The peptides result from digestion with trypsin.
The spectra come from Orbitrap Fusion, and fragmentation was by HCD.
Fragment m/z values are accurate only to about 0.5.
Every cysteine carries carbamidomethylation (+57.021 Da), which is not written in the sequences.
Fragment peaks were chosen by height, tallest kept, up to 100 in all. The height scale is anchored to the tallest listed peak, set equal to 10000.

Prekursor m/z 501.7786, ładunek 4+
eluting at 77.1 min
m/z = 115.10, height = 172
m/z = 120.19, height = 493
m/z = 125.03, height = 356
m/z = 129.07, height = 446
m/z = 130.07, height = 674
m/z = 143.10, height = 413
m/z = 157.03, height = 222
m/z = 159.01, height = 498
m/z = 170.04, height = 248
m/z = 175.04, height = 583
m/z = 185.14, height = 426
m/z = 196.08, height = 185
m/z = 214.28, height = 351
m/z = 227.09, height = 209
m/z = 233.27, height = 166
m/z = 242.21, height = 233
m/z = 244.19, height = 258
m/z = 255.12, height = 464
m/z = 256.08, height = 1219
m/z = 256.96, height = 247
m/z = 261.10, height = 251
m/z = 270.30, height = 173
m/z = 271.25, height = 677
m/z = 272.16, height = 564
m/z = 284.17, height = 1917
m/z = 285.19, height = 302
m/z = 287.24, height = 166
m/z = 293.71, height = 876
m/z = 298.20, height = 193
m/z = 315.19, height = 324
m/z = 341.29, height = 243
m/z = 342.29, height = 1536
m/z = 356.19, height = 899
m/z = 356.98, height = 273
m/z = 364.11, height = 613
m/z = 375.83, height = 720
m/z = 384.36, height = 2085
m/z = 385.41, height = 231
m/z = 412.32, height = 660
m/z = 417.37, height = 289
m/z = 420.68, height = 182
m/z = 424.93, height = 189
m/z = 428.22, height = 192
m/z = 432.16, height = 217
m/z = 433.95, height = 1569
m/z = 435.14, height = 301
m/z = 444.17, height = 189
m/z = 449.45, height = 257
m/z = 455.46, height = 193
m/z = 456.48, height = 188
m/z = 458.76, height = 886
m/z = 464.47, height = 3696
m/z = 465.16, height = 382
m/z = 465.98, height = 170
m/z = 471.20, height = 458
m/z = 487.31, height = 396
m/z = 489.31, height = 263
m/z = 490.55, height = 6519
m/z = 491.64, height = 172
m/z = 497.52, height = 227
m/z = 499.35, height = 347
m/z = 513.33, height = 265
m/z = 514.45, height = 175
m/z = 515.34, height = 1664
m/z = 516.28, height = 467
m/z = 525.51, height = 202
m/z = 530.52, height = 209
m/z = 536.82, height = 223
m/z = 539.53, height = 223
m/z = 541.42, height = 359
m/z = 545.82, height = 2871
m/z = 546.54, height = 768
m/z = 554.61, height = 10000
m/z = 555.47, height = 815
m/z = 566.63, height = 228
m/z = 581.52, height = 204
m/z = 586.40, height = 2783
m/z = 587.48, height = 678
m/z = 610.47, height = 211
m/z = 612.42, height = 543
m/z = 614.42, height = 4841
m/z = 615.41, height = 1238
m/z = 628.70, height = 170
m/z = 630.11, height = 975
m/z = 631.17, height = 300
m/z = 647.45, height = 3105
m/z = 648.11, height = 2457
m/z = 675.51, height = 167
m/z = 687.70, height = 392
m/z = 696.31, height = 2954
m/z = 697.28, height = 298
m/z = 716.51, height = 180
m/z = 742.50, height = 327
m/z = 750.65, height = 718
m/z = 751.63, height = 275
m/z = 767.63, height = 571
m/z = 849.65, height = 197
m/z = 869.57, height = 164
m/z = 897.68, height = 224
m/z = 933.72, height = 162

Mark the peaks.
- y_1, 175.04
- y_4, 541.42
- y_6(2+), 384.36
- y_7(2+), 433.95
- y_8(2+), 490.55
- y_9(2+), 554.61
- y_10(2+), 647.45
- y_11(2+), 696.31
- y_11(3+), 464.47
- b_4, 515.34
- b_5, 614.42
- b_6(2+), 356.19
- a_2, 244.19
- a_5, 586.40
- y_9-NH3(2+) or y_9-H2O(2+), 545.82
- W immonium, 159.01
- b_4 iso1, 516.28
- b_5 iso1, 615.41

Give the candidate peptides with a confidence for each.
DRWGVPWQIVPERLPR
Confidence: confident, 99%